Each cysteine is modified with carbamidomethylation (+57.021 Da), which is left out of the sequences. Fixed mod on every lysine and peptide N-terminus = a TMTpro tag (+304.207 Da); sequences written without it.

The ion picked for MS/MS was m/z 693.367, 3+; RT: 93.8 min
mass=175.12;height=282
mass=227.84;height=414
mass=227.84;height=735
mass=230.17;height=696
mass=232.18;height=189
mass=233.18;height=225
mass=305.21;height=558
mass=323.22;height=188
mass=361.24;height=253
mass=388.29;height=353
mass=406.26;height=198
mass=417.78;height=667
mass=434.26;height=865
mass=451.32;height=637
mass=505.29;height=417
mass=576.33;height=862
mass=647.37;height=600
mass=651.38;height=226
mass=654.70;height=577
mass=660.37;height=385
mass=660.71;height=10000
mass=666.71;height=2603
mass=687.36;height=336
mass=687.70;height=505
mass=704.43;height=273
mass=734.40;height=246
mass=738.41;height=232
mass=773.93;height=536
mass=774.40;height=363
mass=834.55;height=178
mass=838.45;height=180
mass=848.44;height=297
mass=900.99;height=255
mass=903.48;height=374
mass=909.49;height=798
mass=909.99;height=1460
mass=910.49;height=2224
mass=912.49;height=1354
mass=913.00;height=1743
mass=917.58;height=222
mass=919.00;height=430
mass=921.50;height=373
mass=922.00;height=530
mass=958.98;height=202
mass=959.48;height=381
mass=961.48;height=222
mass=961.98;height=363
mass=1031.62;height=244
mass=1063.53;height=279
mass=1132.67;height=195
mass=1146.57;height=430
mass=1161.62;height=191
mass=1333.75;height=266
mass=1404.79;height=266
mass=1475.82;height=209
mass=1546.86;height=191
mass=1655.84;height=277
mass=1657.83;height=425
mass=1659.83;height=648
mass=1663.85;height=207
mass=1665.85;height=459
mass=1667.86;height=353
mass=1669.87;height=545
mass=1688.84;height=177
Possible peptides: {"EAAASNTNT(ph)LNRK": "98%"}
PTMs: phosphorylation on T9 | Monoisotopic mass: 2077.0814 Da | Backbone bonds with an ion: 10 of 12 | Taxon: Homo sapiens | Neutral mass: 2077.079 Da | Order not fixed by the main ion series: T7-N8, N11-R12
Annotation: cleaved tag (305.21), y3++ (361.24), a1 (406.26), y4++ (417.78), b1 (434.26), y1 (451.32), b2 (505.29), b3 (576.33), b4 (647.37), prec-H3PO4+++ (660.71), prec-H2O+++ (687.36), prec-NH3+++ (687.70), y3-NH3 (704.43), b5 (734.40), y11-H3PO4++ (738.41), y12-H3PO4++ (773.93), y4 (834.55), b6 (848.44), y5-H3PO4 (917.58), y6-H3PO4 (1031.62), b8 (1063.53), y7-H3PO4 (1132.67), b9-H3PO4 (1146.57), y9-H3PO4 (1333.75), y10-H3PO4 (1404.79), y11-H3PO4 (1475.82), y12-H3PO4 (1546.86)

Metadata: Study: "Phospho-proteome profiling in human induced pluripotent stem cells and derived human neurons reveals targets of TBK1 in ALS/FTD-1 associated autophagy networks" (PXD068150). Organism of origin: Homo sapiens. Experimental condition: method: TMTpro 18-plex, Orbitrap HCD MS2. Enzymatic digestion was performed using trypsin. Spectra were acquired by HCD fragmentation.